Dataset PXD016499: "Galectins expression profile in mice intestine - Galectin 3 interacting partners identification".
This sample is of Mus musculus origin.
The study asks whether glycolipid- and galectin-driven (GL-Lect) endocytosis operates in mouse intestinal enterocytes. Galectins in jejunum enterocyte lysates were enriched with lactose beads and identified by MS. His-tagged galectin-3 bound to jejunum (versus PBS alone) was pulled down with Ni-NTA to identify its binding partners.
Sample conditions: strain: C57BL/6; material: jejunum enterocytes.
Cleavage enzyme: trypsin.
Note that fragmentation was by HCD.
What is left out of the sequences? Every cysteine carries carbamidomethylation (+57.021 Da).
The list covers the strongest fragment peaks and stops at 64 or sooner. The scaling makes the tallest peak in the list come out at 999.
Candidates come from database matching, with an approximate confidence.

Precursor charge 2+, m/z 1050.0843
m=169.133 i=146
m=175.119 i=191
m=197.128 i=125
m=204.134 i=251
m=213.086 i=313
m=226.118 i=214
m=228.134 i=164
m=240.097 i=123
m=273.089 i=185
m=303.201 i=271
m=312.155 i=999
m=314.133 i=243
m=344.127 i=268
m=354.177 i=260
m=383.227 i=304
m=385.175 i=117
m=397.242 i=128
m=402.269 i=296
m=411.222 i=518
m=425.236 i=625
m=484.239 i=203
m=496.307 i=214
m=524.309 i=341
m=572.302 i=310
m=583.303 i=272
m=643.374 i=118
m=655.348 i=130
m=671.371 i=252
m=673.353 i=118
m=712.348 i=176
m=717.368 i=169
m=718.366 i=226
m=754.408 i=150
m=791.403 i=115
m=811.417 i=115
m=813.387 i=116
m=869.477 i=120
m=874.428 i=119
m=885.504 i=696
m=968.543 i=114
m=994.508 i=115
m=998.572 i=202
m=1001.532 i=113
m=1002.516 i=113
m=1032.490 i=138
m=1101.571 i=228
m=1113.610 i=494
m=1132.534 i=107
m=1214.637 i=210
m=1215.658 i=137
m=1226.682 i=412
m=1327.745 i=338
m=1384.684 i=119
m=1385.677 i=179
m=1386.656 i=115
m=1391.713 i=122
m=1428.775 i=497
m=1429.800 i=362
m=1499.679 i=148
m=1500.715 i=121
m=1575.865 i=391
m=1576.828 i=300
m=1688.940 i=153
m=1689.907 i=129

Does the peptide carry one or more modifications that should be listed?
Nope.

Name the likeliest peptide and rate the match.
VPDVLFTTIDLPTDAVVVGK
ID confidence: near certain, 99%

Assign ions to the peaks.
ion	m/z
a2	169.133
b2	197.128
y2	204.134
PD internal	213.086
y3	303.201
b3	312.155
PTD internal	314.133
a4	383.227
y4	402.269
b4	411.222
PDVL internal	425.236
PTDAV internal	484.239
a5	496.307
b5	524.309
PDVLF internal	572.302
PTDAVV internal	583.303
a6	643.374
b6	671.371
PDVLFT internal	673.353
b7-H2O	754.408
y9	885.504
b9-H2O	968.543
y10	998.572
b10	1101.571
y11	1113.610
y12	1226.682
y13	1327.745
y14	1428.775
y15	1575.865
y16	1688.940

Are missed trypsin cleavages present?
None were missed.

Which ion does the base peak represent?
m/z 312.155 is identified as b3, representing the first 3 residues (VPD), charge 1+.

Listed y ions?
y2, y3, y4, y9, y10, y11, y12, y13, y14, y15 and y16.

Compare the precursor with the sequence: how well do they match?
m/z (calc) = 1050.0854; error = -1.0 ppm.